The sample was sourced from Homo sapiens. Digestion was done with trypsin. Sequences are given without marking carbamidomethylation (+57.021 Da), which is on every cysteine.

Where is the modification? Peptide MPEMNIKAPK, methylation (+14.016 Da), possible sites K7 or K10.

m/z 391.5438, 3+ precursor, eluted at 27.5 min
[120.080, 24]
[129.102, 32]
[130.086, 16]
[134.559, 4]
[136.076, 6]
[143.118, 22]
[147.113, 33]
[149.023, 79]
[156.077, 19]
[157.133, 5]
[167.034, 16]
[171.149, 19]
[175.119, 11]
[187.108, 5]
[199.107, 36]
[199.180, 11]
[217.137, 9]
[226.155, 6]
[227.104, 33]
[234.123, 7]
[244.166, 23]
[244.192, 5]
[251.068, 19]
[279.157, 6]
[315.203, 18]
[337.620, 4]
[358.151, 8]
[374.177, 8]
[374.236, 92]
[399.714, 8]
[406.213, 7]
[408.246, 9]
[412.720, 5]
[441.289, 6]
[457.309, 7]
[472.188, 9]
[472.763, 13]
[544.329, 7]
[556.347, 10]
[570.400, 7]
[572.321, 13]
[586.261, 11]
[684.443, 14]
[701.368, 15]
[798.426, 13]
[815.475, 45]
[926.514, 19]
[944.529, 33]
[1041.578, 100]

y1 at 147.113, y2 at 244.166 and y3 at 315.203 can be matched with the modification on K7, but not with it on K10. site: K7 | peptide: MPEMNIK[+14.0157]APK.

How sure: probable
Peak identities: 147.113 = y1, 244.166 = y2, 315.203 = y3, 457.309 = y4, 570.400 = y5, 684.443 = y6, 815.475 = y7, 408.246 = y7(2+), 944.529 = y8, 472.763 = y8(2+), 1041.578 = y9, 129.102 = y1-18, 130.086 = y1-17, 226.155 = y2-18, 926.514 = y8-18, 472.188 = internal PEMN